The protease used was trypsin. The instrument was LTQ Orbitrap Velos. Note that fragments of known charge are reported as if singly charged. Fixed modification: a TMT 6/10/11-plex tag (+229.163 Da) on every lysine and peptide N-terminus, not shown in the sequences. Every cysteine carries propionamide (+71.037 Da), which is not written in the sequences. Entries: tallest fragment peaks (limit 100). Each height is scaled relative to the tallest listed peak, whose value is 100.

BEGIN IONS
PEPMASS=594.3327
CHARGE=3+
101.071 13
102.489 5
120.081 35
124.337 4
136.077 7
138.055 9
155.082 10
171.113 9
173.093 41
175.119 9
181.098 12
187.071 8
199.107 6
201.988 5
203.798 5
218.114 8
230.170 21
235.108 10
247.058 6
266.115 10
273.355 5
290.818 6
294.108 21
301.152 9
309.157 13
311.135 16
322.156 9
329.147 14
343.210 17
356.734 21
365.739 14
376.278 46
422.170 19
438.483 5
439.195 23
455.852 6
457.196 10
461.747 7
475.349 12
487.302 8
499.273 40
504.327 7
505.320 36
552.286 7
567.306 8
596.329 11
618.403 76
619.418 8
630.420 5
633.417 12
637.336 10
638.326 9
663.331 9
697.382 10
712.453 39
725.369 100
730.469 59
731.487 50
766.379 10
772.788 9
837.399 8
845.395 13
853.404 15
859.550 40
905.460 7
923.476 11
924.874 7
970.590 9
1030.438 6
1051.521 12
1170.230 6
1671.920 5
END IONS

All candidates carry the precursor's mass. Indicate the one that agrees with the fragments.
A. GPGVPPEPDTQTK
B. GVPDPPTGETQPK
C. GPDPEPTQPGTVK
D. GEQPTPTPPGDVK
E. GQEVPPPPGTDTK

Answer: C

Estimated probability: 99%
Annotated peaks:
  101.071 Imm-Q
  230.170 cleaved tag
  356.734 y(5)-H2O 2+
  365.739 y(5) 2+
  376.278 y(1)
  475.349 y(2)
  499.273 b(3)
  596.329 b(4)
  633.417 y(4)
  712.453 y(5)-H2O
  725.369 b(5)
  730.469 y(5)
  905.460 b(7)-H2O
  923.476 b(7)
  1051.521 b(8)